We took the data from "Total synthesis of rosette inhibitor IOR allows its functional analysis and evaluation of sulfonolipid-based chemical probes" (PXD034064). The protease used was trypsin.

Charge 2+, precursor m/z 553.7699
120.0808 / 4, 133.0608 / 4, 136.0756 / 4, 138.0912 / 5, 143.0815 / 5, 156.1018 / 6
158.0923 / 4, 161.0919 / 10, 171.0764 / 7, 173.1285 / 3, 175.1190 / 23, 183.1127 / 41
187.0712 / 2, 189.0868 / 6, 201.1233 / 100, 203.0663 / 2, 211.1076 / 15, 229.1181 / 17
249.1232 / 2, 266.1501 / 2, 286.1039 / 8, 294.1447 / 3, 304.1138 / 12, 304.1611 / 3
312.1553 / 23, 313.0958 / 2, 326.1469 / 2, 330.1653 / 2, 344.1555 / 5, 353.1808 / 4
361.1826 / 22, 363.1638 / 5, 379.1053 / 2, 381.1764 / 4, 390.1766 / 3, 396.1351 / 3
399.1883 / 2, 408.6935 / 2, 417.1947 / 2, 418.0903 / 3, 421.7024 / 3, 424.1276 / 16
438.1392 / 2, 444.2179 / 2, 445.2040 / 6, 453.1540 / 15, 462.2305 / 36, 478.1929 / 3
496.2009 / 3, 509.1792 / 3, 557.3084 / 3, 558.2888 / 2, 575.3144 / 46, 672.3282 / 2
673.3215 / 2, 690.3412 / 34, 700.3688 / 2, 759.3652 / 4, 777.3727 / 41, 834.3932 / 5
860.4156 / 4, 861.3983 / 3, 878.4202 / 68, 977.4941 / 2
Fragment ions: 175.12 y1, 304.16 y2, 361.18 y3, 462.23 y4, 575.31 y5, 690.34 y6, 777.37 y7, 878.42 y8, 977.49 y9, 229.12 b2, 330.17 b3, 417.19 b4, 158.09 y1-NH3, 344.16 y3-NH3, 444.22 y4-H2O, 445.20 y4-NH3, 557.31 y5-H2O, 558.29 y5-NH3, 672.33 y6-H2O, 759.37 y7-H2O, 860.42 y8-H2O, 861.40 y8-NH3, 211.11 b2-H2O, 312.16 b3-H2O, 399.19 b4-H2O, 201.12 a2, 161.09 int TS-CO, 171.08 int TS-H2O, 187.07 int GE, 189.09 int TS, 203.07 int SD, 286.10 int TSD-H2O, 304.11 int TSD
Peptide: EVTSDLTGER
Est. probability: 0.99
Not ruled out: none
Modified residues: none
Molecular formula: C44H75N13O20
Calculated mass: 1105.5251 Da
Explained intensity: 76%
Bonds covered: 9 of 9
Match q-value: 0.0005
Measured neutral mass: 1105.525 Da
Residues whose order the peaks leave open: none